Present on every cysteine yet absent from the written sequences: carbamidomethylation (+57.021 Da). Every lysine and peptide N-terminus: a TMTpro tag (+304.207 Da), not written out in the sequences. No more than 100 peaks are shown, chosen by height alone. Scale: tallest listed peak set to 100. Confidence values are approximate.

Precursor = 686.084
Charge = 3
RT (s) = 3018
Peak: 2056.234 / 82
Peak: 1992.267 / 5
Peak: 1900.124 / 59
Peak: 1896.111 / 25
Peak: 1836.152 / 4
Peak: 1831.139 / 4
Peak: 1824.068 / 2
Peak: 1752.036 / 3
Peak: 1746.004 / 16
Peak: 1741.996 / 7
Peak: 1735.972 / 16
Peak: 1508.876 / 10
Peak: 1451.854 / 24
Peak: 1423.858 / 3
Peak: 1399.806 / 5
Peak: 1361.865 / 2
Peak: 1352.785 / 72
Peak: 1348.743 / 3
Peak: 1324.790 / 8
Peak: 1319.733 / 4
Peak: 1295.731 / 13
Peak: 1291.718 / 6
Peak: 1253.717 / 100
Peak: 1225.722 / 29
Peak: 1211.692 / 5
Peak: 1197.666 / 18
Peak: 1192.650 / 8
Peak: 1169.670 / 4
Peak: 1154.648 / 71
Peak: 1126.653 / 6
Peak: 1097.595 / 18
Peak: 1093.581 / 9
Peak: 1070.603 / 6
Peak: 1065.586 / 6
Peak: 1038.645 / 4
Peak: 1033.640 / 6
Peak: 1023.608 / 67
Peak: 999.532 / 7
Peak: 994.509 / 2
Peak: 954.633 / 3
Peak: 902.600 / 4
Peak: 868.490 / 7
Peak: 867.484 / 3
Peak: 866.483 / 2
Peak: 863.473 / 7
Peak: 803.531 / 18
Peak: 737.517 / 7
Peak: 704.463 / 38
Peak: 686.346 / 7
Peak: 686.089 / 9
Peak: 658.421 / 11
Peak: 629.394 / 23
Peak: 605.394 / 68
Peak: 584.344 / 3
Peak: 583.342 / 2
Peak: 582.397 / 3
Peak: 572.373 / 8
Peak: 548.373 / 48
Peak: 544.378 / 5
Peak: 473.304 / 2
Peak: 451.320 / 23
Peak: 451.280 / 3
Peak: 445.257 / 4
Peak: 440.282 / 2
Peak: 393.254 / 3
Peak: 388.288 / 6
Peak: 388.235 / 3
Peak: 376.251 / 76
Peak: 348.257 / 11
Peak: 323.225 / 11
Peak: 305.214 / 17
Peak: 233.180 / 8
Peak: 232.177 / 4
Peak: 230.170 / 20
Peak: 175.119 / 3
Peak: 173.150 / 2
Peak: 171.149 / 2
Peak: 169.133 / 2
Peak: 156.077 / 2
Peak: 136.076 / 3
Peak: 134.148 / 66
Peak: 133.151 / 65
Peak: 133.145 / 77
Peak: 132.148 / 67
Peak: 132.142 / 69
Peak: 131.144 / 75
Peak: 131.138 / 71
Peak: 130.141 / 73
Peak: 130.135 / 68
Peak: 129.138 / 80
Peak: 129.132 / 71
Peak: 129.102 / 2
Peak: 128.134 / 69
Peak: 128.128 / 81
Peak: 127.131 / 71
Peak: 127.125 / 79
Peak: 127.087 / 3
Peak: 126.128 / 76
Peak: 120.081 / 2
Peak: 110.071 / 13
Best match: KGGGDMVVVGPK 99%
PTMs: only the fixed ones
Elemental formula: C73[13C]21H161N17[15N]6O24S
Theoretical neutral mass: 2055.2332 Da
Intensity explained: 78%
Bonds covered: 8 of 11
Precursor neutral mass: 2055.230 Da
Ion assignments: reporter ion (126.13), reporter ion (127.13), reporter ion (127.13), reporter ion (128.13), reporter ion (128.13), reporter ion (129.13), reporter ion (129.14), reporter ion (130.14), reporter ion (130.14), reporter ion (131.14), reporter ion (131.14), reporter ion (132.14), reporter ion (132.15), reporter ion (133.15), reporter ion (133.15), reporter ion (134.15), cleaved tag (305.21), y1 (451.32), y2 (548.37), y3 (605.39), precursor+++ (686.09), y4 (704.46), b1 (737.52), y5 (803.53), y6 (902.60), b5 (1023.61), y7 (1033.64), a6 (1126.65), b6 (1154.65), a7 (1225.72), b7 (1253.72), y11 (1319.73), a8 (1324.79), b8 (1352.79), a9 (1423.86), b9 (1451.85), b10 (1508.88), precursor (2056.23)

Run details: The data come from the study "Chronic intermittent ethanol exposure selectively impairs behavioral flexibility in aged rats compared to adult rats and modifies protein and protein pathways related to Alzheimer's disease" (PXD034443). Organism of origin: Rattus norvegicus. Digestion protease: trypsin. Instrument used: Q Exactive HF.